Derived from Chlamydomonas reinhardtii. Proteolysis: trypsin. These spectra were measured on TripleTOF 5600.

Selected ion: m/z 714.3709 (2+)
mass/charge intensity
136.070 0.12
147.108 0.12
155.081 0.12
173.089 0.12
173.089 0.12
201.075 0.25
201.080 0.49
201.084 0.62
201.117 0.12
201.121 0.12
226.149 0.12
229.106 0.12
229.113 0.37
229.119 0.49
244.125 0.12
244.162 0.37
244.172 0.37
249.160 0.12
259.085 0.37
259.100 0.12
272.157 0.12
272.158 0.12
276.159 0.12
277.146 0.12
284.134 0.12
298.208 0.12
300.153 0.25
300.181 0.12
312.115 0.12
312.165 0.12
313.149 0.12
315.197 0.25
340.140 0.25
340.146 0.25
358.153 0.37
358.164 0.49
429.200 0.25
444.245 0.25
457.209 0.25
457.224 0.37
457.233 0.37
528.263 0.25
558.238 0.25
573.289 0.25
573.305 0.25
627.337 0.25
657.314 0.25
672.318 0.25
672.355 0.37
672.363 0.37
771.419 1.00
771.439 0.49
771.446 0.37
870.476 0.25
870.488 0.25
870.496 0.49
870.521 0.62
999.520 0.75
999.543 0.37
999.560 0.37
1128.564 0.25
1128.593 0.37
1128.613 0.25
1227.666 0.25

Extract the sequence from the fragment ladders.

The precursor ion (m/z 714.3709, charge 2+) has a neutral mass of 1426.727 Da.

Take water plus a proton (19.018) as the start and read the y series from the C-terminus:
y2 244.162: +225.144 = maybe K + P; order not shown
y3 315.197: +71.035 = A
y4 444.245: +129.048 = E
y5 573.289: +129.044 = E
y6 672.355: +99.066 = V
y7 771.419: +99.064 = V
y8 870.496: +99.077 = V
y9 999.543: +129.047 = E
y11 1227.666: +228.123 = maybe D + L/I, or E + V; order not shown
Mass difference, last y ion to MH+: 200.07 = maybe A + E, or C + P; order not shown

b series from the N-terminal end, starting value H+ (1.007):
b2 201.084: +200.077 = maybe A + E, or C + P; order not shown
b3 300.153: +99.069 = V
b4 429.200: +129.047 = E
b5 558.238: +129.038 = E
b6 657.314: +99.076 = V

From these steps alone: [gap 200.077]VEEVVVEEA[gap 225.144].

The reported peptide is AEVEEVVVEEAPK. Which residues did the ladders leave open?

AE weighs 200.080, for the gap of 200.077.
PK weighs 225.148, for the gap of 225.144.
Total: 1426.719 Da calculated, 1426.727 Da from the precursor.

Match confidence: secure
Annotation: a2 (173.09); b2 (201.08); y2 (244.16); a3 (272.16); b3 (300.15); y3 (315.20); b4 (429.20); y4 (444.25); b5 (558.24); y5 (573.29); b6 (657.31); y6 (672.36); y7 (771.42); y8 (870.50); y9 (999.54); y10 (1128.56); y11 (1227.67)